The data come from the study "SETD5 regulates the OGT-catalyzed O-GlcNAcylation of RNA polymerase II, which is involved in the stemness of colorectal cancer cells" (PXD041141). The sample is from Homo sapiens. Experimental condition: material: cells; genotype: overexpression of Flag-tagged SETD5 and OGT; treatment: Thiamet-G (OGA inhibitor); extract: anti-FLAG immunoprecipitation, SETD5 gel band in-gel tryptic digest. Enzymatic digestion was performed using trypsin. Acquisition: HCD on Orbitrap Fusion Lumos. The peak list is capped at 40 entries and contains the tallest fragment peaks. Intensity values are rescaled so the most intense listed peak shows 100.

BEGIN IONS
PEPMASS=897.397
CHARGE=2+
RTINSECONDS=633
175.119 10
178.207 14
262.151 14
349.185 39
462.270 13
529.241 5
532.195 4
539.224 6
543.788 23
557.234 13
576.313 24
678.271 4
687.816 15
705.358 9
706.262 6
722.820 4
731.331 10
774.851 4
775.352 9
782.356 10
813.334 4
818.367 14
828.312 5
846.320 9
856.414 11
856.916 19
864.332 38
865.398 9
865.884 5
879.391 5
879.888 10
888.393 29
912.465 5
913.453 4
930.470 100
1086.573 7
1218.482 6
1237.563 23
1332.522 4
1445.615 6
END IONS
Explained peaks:
175.12  y1
262.15  y2
349.19  y3
462.27  y4
529.24  a6
532.20  internal SHC[Trioxidation]R
539.22  b6-H2O
543.79  y9++
557.23  b6
576.31  y5
687.82  y11++
705.36  y6
722.82  y12-NH3++
731.33  y12++
774.85  y13++
818.37  y14++
846.32  b8-H2O
864.33  b8
888.39  precursor-H2O++
912.47  y8-H2O
930.47  y8
1086.57  y9
1218.48  b11
1237.56  y10
1332.52  b12
1445.62  b13
Ranked matches:
#1 GTSSSHC[Trioxidation]RPQENISSR: 0.90
Modified residues: trioxidation on C7 | Formula: C67H112N26O30S | Share of listed intensity explained: 79% | Backbone bonds with an ion: 13 of 15 | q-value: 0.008 | Organism: Homo sapiens